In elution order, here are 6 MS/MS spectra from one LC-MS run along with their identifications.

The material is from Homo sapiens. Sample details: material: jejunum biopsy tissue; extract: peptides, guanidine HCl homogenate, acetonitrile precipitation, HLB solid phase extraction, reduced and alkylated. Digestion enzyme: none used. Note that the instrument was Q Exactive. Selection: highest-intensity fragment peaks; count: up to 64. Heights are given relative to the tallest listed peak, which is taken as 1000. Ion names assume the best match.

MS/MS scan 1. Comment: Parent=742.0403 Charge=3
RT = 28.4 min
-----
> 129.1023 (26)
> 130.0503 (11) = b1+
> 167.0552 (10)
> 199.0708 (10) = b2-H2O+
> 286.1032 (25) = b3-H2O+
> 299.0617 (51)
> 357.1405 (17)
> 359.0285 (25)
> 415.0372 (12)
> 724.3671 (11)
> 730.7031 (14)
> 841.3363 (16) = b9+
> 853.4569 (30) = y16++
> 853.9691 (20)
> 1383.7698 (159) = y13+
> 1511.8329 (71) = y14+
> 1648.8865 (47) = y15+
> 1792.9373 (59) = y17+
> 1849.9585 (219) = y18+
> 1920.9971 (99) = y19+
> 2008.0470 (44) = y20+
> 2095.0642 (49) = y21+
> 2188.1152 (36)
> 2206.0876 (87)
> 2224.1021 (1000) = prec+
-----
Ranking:
  [+42.0106]-SSSAGSGHQPSQSRAIPTRTVA, probability 0.90

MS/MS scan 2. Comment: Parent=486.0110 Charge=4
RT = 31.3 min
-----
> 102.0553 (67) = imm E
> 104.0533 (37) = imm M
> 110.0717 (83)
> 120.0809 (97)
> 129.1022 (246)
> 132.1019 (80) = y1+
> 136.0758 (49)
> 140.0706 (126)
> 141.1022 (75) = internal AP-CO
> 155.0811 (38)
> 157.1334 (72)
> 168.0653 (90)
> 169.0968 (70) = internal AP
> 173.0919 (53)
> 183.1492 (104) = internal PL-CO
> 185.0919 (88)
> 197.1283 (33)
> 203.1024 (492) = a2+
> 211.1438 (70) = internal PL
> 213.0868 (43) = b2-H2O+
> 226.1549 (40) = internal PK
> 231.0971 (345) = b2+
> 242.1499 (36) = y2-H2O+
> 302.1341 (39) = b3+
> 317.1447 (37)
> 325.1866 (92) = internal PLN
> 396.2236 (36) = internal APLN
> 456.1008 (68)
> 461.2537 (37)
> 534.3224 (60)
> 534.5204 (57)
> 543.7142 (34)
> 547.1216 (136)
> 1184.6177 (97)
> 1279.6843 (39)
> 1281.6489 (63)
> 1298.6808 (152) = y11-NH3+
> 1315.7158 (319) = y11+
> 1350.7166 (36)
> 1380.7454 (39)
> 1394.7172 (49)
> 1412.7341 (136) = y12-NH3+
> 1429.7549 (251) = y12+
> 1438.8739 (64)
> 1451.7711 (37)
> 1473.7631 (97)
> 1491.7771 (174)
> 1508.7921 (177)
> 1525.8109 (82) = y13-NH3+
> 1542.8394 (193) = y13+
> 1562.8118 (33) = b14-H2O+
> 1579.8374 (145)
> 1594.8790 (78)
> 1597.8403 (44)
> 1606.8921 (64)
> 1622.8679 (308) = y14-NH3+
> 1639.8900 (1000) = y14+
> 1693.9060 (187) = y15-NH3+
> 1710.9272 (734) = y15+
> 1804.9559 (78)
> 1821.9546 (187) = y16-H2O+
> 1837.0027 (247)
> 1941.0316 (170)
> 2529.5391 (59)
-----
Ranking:
  TEAPLNPKANREKMTQI, probability 0.90

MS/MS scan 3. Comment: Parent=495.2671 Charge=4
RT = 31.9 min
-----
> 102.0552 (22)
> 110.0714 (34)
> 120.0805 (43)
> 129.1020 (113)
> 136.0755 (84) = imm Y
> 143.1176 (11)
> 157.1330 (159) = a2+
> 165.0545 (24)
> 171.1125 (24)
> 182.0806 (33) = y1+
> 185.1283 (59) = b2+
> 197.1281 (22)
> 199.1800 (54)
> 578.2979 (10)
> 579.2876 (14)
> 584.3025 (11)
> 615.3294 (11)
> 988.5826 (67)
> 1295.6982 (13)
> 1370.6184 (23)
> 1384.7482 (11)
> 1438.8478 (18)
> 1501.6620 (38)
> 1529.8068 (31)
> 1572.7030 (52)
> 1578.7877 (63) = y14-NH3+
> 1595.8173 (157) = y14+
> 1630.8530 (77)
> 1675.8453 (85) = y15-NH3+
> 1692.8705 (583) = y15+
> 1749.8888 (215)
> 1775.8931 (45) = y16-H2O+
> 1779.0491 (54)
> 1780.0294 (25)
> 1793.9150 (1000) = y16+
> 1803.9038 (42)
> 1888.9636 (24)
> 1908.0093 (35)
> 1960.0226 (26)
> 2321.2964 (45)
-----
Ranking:
  AITPPNRAPPPSGRMRPY, probability 0.90

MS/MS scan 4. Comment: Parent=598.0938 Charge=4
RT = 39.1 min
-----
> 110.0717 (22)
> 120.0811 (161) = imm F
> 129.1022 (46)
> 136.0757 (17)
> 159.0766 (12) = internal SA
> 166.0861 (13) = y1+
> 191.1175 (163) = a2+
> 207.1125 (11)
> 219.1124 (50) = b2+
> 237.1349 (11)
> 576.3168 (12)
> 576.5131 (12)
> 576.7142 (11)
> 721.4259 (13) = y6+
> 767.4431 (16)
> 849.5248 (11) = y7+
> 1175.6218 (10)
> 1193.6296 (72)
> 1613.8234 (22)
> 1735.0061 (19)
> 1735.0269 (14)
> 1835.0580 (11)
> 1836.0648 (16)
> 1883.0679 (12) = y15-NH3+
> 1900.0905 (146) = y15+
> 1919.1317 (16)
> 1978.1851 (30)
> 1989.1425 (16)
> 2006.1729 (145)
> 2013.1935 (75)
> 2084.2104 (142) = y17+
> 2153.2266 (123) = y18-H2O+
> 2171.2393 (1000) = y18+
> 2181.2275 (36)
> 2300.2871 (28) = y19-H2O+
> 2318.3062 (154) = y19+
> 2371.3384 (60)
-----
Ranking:
  AFSALPRWKQQNLKKEKGLF, probability 0.90

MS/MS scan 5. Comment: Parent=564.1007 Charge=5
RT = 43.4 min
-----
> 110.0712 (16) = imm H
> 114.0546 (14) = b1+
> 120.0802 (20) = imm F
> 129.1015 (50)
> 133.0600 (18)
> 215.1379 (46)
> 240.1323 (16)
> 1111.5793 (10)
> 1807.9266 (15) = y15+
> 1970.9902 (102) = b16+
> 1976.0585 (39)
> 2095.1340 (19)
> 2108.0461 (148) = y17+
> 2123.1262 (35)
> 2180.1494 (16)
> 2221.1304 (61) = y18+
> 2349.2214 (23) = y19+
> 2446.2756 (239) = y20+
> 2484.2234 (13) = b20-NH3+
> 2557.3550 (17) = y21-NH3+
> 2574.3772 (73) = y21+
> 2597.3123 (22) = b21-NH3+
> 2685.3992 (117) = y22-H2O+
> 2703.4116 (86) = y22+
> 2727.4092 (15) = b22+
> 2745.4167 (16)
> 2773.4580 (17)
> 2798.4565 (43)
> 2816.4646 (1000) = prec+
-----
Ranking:
  [+42.0106]-AEKPKLHYFNARGRMESTRWLLA, probability 0.90

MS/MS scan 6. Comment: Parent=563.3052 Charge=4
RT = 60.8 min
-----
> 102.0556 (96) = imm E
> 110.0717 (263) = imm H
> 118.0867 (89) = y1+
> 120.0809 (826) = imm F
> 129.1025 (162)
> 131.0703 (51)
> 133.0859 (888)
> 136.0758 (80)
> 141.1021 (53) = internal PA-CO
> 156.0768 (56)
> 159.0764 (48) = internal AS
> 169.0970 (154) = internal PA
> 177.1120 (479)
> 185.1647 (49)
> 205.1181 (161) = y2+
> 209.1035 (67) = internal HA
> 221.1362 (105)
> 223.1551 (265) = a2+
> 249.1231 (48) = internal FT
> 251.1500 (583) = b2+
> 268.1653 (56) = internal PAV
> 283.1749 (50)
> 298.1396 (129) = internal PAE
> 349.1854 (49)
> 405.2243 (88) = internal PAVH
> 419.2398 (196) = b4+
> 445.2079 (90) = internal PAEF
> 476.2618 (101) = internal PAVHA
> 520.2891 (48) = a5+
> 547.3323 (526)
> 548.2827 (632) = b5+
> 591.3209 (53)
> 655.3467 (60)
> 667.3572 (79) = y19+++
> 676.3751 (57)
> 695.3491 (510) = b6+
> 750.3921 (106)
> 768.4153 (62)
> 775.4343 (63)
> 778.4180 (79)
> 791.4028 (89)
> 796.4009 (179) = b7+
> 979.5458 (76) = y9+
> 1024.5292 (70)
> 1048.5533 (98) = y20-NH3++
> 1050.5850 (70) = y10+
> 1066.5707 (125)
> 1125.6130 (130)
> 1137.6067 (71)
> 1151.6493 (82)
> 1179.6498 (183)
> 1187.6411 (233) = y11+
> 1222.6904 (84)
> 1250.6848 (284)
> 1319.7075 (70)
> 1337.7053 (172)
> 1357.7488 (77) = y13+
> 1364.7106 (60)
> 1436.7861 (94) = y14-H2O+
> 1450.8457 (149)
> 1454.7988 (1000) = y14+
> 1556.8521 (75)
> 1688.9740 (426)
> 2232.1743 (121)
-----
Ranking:
  HLPAEFTPAVHASLDKFLASV, probability 0.99